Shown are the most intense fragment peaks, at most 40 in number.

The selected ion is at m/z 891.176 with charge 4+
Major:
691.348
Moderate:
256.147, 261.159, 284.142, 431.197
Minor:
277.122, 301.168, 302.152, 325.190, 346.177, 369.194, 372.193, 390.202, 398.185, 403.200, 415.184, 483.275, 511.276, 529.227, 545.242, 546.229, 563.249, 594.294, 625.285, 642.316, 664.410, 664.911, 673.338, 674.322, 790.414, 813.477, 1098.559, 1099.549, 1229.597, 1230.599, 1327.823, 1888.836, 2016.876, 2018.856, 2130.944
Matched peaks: none
Peptide call: not identified
Neutral mass: 3560.675 Da

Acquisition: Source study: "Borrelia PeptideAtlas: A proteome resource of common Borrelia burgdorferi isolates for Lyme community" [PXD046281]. The sample under study is from Borreliella burgdorferi.